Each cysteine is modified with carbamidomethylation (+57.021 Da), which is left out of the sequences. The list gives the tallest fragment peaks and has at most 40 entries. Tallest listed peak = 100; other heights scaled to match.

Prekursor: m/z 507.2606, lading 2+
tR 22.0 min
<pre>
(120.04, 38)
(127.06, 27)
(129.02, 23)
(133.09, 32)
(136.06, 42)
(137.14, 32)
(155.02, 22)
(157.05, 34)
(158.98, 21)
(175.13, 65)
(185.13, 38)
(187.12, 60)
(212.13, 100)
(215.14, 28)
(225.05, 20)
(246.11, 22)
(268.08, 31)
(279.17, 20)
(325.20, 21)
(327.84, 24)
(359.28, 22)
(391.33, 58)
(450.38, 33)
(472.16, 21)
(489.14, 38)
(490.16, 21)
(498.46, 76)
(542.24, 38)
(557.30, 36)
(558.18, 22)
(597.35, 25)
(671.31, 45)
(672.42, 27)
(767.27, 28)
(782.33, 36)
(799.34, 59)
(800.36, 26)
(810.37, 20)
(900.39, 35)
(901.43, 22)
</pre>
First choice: LTQEEIDR(+10.01)
Assignment confidence: 99%
Formula: C35[13C]6H70N8[15N]4O17
Monoisotopic mass: 1012.5065 Da
Share of listed intensity explained: 34%
Cleavages seen: 5 of 7
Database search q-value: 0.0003
Protein match: Endoplasmic reticulum chaperone BiP (KAR2, P16474)
Protein's organism: Saccharomyces cerevisiae
Measured neutral mass: 1012.507 Da
Fragment assignments:
prec-H2O^2 498.46
a2 187.12
y6 799.34
y5 671.31
y1 185.13
y4 542.24
y7 900.39
b2 215.14
y6 isotope 800.36
y7 isotope 901.43
b4 472.16
b3-H2O 325.20

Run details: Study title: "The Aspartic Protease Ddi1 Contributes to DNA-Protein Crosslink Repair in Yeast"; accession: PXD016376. The origin of the sample is Saccharomyces cerevisiae. Sample details: material: chromatin fraction. Digest: trypsin. Mass spectrometer: Orbitrap Fusion. Fragmentation method: HCD. Fragment m/z values are accurate only to about 0.5.